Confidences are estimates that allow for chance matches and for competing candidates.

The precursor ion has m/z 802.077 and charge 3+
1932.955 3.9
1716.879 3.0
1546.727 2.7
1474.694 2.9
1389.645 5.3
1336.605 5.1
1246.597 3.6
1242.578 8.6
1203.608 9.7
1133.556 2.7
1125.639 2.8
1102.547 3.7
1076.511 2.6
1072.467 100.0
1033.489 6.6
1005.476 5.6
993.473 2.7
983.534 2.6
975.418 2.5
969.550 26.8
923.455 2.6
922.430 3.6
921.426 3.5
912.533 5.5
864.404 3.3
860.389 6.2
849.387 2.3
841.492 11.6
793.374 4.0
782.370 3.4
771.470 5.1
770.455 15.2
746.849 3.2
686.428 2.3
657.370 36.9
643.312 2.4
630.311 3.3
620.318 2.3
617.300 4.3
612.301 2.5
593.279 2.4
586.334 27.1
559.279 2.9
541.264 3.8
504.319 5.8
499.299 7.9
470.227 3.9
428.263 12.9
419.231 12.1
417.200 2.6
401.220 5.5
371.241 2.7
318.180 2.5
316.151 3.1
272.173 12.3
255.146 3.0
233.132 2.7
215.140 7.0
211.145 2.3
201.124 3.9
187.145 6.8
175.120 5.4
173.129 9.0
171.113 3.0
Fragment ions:
  175.120 y1 +R
  272.173 y2 +P
  371.241 y3 +V
  428.263 y4 +G
  499.299 y5 +A
  586.334 y6 +S
  657.370 y7 +A
  770.455 y8 +L
  841.492 y9 +A
  912.533 y10 +A
  969.550 y11 +G
  1125.639 y13 +GV
  1102.547 y23^2
  201.124 b2 +SI
  316.151 b3 +D
  417.200 b4 +T
  559.279 b6 +AA
  630.311 b7 +A
  793.374 b8 +Y
  1336.605 b13
  746.849 b15^2 +VG
  782.370 b16^2 +A
  255.146 y2-17
  470.227 b5-18
  541.264 b6-18
  612.301 b7-18
  1474.694 b15-18
  173.129 a2
Leading candidate: SIDTAAAYKNEDGVGAALASAGVPR
Assignment confidence: almost certain
Modifications: none
Monoisotopic mass: 2403.2030 Da
Bond coverage: 19 of 24
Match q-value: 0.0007
Protein match: 2,5-didehydrogluconate reductase DkgA (dkgA, A0A7H8UD22)
Position in protein: 44-68
Species: Enterobacter cloacae
Neutral mass: 2403.209 Da
Stretches of unproven order: S1-I2, K9-D12

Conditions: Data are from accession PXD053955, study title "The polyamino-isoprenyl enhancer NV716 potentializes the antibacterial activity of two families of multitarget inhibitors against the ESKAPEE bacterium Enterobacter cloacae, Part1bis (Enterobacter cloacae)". Sample from Enterobacter cloacae. The study tests whether the membrane-permeabilizing enhancer NV716 lets oxadiazolone (OX) and cyclipostin/cyclophostin (CyC) inhibitors act on Enterobacter cloacae. It identifies their protein targets by click-chemistry activity-based protein profiling. Cultures were treated with alkyne probes iBPyneOX or CyC32yne plus NV716, or DMSO plus NV716 as the control. Biotin-clicked proteins were enriched on streptavidin and compared by label-free quantification. Sample details: strain: ATCC 23355; material: cell lysate; extract: streptavidin enrichment of click-labelled proteins. Cleavage enzyme: trypsin. Spectrometer: Q Exactive Plus. Where isotope peaks gave a fragment's charge, it was converted to its singly charged m/z.